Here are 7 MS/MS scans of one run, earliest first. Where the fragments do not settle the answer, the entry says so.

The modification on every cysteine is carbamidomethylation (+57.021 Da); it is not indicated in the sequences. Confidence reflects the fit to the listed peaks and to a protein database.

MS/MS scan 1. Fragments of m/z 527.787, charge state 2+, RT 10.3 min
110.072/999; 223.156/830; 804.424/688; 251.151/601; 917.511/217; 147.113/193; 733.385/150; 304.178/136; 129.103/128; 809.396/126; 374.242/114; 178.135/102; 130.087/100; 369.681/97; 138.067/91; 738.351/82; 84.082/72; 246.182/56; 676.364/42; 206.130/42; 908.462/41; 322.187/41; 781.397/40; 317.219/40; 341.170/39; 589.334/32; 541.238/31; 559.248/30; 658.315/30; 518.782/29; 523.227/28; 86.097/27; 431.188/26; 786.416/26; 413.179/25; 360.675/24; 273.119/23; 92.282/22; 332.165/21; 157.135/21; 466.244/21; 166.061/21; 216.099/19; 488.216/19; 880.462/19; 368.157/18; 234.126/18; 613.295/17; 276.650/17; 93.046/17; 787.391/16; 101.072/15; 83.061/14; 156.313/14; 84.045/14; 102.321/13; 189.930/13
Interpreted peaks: [(84.045, "Q-NH3 immonium"), (84.082, "K-NH3 immonium"), (86.097, "L/I immonium"), (101.072, "Q immonium"), (110.072, "H immonium"), (129.103, "y1-H2O"), (130.087, "y1-NH3"), (147.113, "y1"), (216.099, "SQ internal"), (223.156, "a2"), (246.182, "y2"), (251.151, "b2"), (273.119, "SQG internal"), (304.178, "b3-H2O"), (317.219, "y3"), (322.187, "b3"), (332.165, "b7-H2O 2+"), (341.170, "b7 2+"), (360.675, "b8-H2O 2+"), (369.681, "b8 2+"), (374.242, "y4"), (466.244, "b5"), (518.782, "precursor-H2O 2+"), (589.334, "y6"), (676.364, "y7"), (733.385, "y8"), (738.351, "b8"), (781.397, "a9"), (786.416, "y9-H2O"), (787.391, "y9-NH3"), (804.424, "y9"), (809.396, "b9"), (880.462, "a10"), (908.462, "b10"), (917.511, "y10")]
Candidates:
* HLAGSSQGAVK [very high]
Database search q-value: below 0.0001

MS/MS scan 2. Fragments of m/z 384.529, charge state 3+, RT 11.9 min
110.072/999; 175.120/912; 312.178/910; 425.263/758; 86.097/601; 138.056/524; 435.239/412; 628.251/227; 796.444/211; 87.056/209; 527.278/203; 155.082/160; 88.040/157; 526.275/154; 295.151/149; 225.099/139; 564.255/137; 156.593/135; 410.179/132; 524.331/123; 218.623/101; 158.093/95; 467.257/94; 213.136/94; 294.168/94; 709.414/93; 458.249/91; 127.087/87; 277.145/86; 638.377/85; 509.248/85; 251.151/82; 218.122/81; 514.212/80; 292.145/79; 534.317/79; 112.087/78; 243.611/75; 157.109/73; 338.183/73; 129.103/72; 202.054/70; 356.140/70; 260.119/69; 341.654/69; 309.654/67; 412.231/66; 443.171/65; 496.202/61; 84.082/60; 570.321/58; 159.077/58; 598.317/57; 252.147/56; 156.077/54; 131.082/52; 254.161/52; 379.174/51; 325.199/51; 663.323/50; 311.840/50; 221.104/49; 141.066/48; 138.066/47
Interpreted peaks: [(86.097, "L/I immonium"), (87.056, "N immonium"), (110.072, "H immonium"), (112.087, "R-NH3 immonium"), (131.082, "SA-CO internal"), (141.066, "SA-H2O internal"), (155.082, "b2-CH4SO"), (156.593, "y2 2+"), (157.109, "y1-H2O"), (158.093, "y1-NH3"), (159.077, "SA internal"), (175.120, "y1"), (213.136, "y3 2+"), (225.099, "HS internal"), (251.151, "LH internal"), (294.168, "y2-H2O"), (295.151, "y2-NH3"), (311.840, "y8 3+"), (312.178, "y2"), (356.140, "b3"), (379.174, "b4-CH4SO"), (410.179, "HSAN internal"), (425.263, "y3"), (443.171, "b4"), (458.249, "y8-H2O 2+"), (467.257, "y8 2+"), (496.202, "b5-H2O"), (514.212, "b5"), (524.331, "y4"), (564.255, "b6-CH4SO"), (628.251, "b6"), (638.377, "y5"), (663.323, "b7-CH4SO"), (709.414, "y6"), (796.444, "y7")]
Candidates:
* AM[Oxidation]HSANVLHR [very high]
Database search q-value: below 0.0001

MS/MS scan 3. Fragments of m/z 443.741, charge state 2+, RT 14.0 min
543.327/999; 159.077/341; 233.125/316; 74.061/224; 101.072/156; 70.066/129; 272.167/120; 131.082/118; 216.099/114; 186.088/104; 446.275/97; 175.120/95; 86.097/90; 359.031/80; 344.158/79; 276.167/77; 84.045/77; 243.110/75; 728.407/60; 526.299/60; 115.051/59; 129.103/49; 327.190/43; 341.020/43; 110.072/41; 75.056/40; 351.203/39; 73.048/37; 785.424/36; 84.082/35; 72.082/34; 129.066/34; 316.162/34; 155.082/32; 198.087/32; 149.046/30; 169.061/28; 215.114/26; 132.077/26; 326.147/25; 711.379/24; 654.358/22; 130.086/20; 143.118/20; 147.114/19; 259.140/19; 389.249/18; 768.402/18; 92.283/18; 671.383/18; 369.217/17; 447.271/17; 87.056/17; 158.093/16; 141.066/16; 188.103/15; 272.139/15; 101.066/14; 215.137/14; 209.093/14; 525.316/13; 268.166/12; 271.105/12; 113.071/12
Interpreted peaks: [(70.066, "P immonium"), (74.061, "a1"), (84.045, "Q-NH3 immonium"), (86.097, "L/I immonium"), (87.056, "GG-CO internal"), (101.072, "Q immonium"), (115.051, "GG internal"), (131.082, "a2"), (141.066, "b2-H2O"), (155.082, "PG internal"), (158.093, "y1-NH3"), (159.077, "b2"), (175.120, "y1"), (186.088, "GQ internal"), (188.103, "a3"), (198.087, "b3-H2O"), (216.099, "b3"), (243.110, "GGQ internal"), (259.140, "y2-NH3"), (268.166, "PGI internal"), (272.167, "y5 2+"), (276.167, "y2"), (316.162, "a4"), (326.147, "b4-H2O"), (327.190, "y6-H2O 2+"), (344.158, "b4"), (369.217, "PGIT internal"), (389.249, "y3"), (446.275, "y4"), (525.316, "y5-H2O"), (526.299, "y5-NH3"), (543.327, "y5"), (654.358, "y6-NH3"), (671.383, "y6"), (711.379, "y7-NH3"), (728.407, "y7"), (768.402, "y8-NH3"), (785.424, "y8")]
Candidates:
* TGGQPGITR [very high]
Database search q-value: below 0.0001 | Organism: Gibberella zeae

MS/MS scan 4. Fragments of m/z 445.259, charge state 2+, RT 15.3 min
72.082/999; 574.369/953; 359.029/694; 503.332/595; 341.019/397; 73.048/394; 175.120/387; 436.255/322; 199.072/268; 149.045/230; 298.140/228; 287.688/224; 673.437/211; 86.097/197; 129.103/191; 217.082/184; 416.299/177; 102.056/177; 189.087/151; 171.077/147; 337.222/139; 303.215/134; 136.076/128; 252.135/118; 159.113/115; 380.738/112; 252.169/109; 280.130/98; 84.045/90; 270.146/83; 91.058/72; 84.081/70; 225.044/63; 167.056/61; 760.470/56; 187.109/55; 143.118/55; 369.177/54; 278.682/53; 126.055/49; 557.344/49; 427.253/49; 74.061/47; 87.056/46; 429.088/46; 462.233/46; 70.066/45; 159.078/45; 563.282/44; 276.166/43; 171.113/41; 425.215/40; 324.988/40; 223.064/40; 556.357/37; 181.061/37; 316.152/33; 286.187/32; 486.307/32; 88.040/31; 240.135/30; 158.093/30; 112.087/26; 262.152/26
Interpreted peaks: [(72.082, "V immonium"), (84.045, "E-H2O immonium"), (84.081, "K-NH3 immonium"), (86.097, "L/I immonium"), (102.056, "a1"), (112.087, "R-NH3 immonium"), (143.118, "VA-CO internal"), (158.093, "y1-NH3"), (159.078, "AS internal"), (159.113, "SV-CO internal"), (171.113, "VA internal"), (175.120, "y1"), (187.109, "SV internal"), (189.087, "a2"), (199.072, "b2-H2O"), (217.082, "b2"), (252.169, "y4 2+"), (278.682, "y5-H2O 2+"), (286.187, "y2-NH3"), (287.688, "y5 2+"), (298.140, "b3-H2O"), (303.215, "y2"), (316.152, "b3"), (337.222, "y6 2+"), (369.177, "b4-H2O"), (380.738, "y7 2+"), (416.299, "y3"), (436.255, "precursor-H2O 2+"), (486.307, "y4-NH3"), (503.332, "y4"), (556.357, "y5-H2O"), (557.344, "y5-NH3"), (574.369, "y5"), (673.437, "y6"), (760.470, "y7")]
Candidates:
* ESVASLKR [very high]
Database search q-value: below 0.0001 | Organism: Gibberella zeae

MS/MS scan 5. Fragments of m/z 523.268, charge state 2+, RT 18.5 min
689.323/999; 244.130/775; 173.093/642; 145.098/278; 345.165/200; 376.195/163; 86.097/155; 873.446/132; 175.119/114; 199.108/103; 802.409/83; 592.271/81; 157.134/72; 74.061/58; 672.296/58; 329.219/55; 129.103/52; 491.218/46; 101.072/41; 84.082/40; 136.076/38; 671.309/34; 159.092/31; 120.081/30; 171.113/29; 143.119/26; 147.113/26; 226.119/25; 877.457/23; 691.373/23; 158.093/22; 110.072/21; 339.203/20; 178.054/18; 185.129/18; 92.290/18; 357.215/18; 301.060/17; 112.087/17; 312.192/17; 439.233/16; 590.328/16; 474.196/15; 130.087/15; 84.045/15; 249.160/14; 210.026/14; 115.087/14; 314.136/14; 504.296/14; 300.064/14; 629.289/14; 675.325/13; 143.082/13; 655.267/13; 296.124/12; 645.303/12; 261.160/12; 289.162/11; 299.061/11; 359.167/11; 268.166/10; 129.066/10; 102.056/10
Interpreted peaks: [(84.045, "E-H2O immonium"), (84.082, "K-NH3 immonium"), (86.097, "L/I immonium"), (101.072, "Q immonium"), (102.056, "E immonium"), (112.087, "R-NH3 immonium"), (115.087, "AA-CO internal"), (143.082, "AA internal"), (158.093, "y1-NH3"), (175.119, "y1"), (226.119, "b2-H2O"), (244.130, "b2"), (329.219, "a3"), (339.203, "b3-H2O"), (345.165, "y6 2+"), (357.215, "b3"), (671.309, "y6-H2O"), (672.296, "y6-NH3"), (689.323, "y6"), (802.409, "y7")]
Candidates:
* KDLDAAQER [moderate]

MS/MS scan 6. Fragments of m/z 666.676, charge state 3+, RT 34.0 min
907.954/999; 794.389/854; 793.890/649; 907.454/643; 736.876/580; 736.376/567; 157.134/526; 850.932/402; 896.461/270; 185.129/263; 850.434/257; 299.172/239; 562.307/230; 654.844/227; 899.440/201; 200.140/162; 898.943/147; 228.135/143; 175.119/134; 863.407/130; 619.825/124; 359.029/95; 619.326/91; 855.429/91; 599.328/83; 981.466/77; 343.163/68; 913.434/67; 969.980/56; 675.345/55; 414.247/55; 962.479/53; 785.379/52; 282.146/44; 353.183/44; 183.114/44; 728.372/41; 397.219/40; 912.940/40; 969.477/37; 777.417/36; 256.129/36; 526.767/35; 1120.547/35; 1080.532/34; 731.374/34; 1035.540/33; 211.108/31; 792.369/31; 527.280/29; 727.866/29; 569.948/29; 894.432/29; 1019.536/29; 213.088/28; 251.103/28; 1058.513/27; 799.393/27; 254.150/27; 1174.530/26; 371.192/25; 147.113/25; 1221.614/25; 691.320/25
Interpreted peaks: [(157.134, "a2"), (175.119, "y1"), (185.129, "b2"), (200.140, "IN-CO internal"), (228.135, "IN internal"), (282.146, "b3-NH3"), (299.172, "b3"), (343.163, "NLD internal"), (397.219, "y4-NH3"), (414.247, "y4"), (527.280, "b5"), (562.307, "y11 2+"), (599.328, "y6"), (619.326, "y12 2+"), (619.825, "y12 2+ isotope"), (654.844, "y13 2+"), (727.866, "y14-NH3 2+"), (728.372, "y7"), (736.376, "y14 2+"), (736.876, "y14 2+ isotope"), (785.379, "y15-NH3 2+"), (793.890, "y15 2+"), (794.389, "y15 2+ isotope"), (850.434, "y16 2+"), (850.932, "y16 2+ isotope"), (896.461, "y9"), (898.943, "y17-NH3 2+"), (899.440, "y17-NH3 2+ isotope"), (907.454, "y17 2+"), (907.954, "y17 2+ isotope"), (1035.540, "y10-NH3")]
Candidates:
* AINLDYANARPAEANPAAR [very high]
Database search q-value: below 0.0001 | Organism: Gibberella zeae

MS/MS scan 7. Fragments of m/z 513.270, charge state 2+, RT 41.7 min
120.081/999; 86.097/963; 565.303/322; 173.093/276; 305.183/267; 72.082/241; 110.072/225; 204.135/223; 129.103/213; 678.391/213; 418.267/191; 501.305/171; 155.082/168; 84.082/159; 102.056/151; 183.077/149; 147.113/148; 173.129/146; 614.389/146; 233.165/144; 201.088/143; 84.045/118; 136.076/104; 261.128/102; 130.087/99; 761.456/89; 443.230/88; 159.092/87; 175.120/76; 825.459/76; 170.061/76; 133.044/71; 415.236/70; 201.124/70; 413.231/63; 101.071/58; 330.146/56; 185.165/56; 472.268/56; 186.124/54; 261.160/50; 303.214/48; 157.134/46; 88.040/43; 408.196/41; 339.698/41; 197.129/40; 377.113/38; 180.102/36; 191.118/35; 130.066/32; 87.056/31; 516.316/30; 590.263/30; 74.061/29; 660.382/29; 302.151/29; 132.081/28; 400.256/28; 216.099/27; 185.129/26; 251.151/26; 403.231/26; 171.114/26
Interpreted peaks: [(74.061, "T immonium"), (84.045, "E-H2O immonium"), (84.082, "K-NH3 immonium"), (86.097, "L/I immonium"), (102.056, "a1"), (120.081, "F immonium"), (129.103, "y1-H2O"), (130.087, "y1-NH3"), (147.113, "y1"), (173.093, "a2"), (183.077, "b2-H2O"), (186.124, "y2-H2O"), (201.088, "b2"), (201.124, "y4-NH3 2+"), (204.135, "y2"), (233.165, "FL-CO internal"), (261.128, "LM[Oxidation] internal"), (261.160, "FL internal"), (305.183, "y3"), (330.146, "b3-H2O"), (339.698, "y6 2+"), (400.256, "y4-H2O"), (408.196, "FLM[Oxidation] internal"), (413.231, "y7 2+"), (418.267, "y4"), (443.230, "b4-H2O"), (501.305, "y5-CH4SO"), (565.303, "y5"), (590.263, "b5-H2O"), (614.389, "y6-CH4SO"), (660.382, "y6-H2O"), (678.391, "y6"), (761.456, "y7-CH4SO"), (825.459, "y7")]
Candidates:
* EAFLM[Oxidation]LTGK [very high]
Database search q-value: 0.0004 | Organism: Gibberella zeae

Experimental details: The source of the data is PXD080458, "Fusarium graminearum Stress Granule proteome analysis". The sample comes from Fusarium graminearum. The sample: extract: stress granule-enriched fraction. Enzyme: trypsin. The instrument used was Q Exactive.